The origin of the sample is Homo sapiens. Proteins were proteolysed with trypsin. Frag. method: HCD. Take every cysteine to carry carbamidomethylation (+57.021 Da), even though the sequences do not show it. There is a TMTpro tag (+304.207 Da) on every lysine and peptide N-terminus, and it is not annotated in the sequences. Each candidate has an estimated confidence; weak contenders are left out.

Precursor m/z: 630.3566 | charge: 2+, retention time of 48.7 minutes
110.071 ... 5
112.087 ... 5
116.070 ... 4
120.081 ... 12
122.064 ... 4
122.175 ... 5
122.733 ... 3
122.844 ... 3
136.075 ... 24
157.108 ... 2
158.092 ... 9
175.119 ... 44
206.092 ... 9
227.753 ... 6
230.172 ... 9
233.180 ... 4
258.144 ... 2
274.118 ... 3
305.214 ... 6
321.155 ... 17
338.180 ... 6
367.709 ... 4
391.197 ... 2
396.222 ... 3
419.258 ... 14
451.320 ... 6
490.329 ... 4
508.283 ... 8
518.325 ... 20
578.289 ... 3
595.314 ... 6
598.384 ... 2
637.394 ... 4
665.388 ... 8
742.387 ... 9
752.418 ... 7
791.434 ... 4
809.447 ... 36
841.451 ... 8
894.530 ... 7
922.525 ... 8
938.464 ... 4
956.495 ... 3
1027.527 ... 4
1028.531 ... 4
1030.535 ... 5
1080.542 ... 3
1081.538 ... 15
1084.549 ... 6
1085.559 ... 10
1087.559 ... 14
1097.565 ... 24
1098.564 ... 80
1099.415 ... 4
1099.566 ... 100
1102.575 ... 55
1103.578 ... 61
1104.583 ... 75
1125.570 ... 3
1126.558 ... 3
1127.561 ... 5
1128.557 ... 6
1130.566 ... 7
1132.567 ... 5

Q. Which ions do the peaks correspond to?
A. 175.119 y1 +R, 338.180 y2 +Y, 508.283 y4 +GI, 595.314 y5 +S, 742.387 y6 +F, 841.451 y7 +V, 419.258 b1 +N, 518.325 b2 +V, 665.388 b3 +F, 752.418 b4 +S, 809.447 b5 +G, 922.525 b6 +I, 157.108 y1-H2O, 158.092 y1-NH3, 321.155 y2-NH3, 578.289 y5-NH3, 791.434 b5-H2O, 490.329 a2, 637.394 a3, 894.530 a6, 258.144 int SGI, 391.197 int VFSG, 112.087 immonium R-NH3, 120.081 immonium F, 136.075 immonium Y, 305.214 cleaved tag

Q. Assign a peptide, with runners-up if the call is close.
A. NVFSGIYR (prob. 0.99)

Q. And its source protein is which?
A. Plasma membrane calcium-transporting ATPase 4 (ATP2B4, P23634), residues 986 to 993.

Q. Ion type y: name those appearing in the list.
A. y1, y2, y4, y5, y6 and y7.